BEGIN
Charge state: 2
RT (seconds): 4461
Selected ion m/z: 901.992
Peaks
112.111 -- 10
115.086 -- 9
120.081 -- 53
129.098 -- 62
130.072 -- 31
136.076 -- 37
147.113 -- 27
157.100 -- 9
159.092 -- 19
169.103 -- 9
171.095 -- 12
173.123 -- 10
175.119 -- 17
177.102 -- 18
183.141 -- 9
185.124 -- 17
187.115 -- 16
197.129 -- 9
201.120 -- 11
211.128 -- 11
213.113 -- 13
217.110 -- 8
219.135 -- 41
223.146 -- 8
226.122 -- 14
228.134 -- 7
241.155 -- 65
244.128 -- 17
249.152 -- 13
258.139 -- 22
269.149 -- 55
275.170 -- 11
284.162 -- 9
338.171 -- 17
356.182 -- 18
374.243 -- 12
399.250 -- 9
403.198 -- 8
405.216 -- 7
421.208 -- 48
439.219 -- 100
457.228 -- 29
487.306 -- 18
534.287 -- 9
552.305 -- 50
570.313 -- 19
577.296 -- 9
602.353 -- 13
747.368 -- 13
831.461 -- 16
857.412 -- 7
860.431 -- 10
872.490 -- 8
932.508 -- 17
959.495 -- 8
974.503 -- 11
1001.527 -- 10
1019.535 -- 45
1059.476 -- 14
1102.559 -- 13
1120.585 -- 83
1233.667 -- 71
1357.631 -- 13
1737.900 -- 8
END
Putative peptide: [Delta:H(2)C(2)]-ELSTLLTSTTQDLVQK - 90%
Intensity explained: 49%
Cleavages seen: 12 of 15
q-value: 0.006
Protein: Type-4 ice-structuring protein LS-12 (EOD39_21253, A0A444UT93)
Location: 43-58
Residues whose order the peaks leave open: E1-L2, T10-Q11, D12-L13
Assigned peaks: b4-18 439.219, y10 1120.585, y11 1233.667, a2 241.155, b2 269.149, b5-18 552.305, y9 1019.535, b4 457.228, y1 147.113, b5 570.313, b3 356.182, y8 932.508, b3-18 338.171, y7 831.461, y5 602.353, y10-18 1102.559, y3 374.243, y2 275.170, y9-18 1001.527, int VQ 228.134

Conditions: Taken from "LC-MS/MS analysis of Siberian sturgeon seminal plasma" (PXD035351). In terms of species, the sample is from Acipenser baerii. Seminal plasma by double centrifugation, 3 kDa concentration; TCEP reduction, MMTS alkylation, trypsin digestion, HLB desalting; Evosep One with C18 column, Orbitrap Exploris 480 DDA HCD, four MS1 ranges (350-600, 600-800, 800-1400, 350-1400 m/z). Conditions of this sample: material: seminal plasma; treatment: LH-RH injection. The peptides come from proteins digested with trypsin. Run on Orbitrap Exploris 480.